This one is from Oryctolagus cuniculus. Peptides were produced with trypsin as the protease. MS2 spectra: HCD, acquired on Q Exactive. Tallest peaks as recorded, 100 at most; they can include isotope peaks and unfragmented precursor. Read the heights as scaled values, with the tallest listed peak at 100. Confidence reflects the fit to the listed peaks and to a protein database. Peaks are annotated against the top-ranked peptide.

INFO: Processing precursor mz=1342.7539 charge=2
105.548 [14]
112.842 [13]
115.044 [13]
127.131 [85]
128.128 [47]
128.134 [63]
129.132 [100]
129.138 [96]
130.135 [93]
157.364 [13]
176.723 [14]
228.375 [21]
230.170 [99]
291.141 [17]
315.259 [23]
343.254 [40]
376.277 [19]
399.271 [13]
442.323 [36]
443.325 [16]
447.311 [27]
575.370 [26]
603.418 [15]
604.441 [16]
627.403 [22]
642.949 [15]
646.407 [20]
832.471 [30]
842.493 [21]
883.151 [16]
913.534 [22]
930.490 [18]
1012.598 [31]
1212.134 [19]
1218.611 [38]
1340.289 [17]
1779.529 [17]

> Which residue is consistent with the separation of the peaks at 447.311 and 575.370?
The two peaks differ by 128.059; this matches glutamine (Q), residue mass 128.059.

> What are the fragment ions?
y1 +K(+229.16) = 376.277, y2 +A = 447.311, y3 +Q = 575.370, y4 +A = 646.407, y6 +GE = 832.471, y10 = 1218.611, b1 +(+229.16)-L = 343.254, b2 +V = 442.323, b4 +GQ = 627.403, b7 +GAS = 842.493, b8 +A = 913.534, b9 +V = 1012.598, a1 = 315.259, cleaved tag = 230.170, reporter ion = 127.131, reporter ion = 128.128, reporter ion = 128.134, reporter ion = 129.132, reporter ion = 129.138, reporter ion = 130.135, b2 isotope = 443.325

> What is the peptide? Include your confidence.
(+229.16)-LVGQGASAVLLDLPSSDGEAQAK(+229.16)
Reliability: 0.99

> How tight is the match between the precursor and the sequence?
Expected m/z 1342.7472; deviation +5.0 ppm.

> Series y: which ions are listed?
y1, y2, y3, y4, y6 and y10.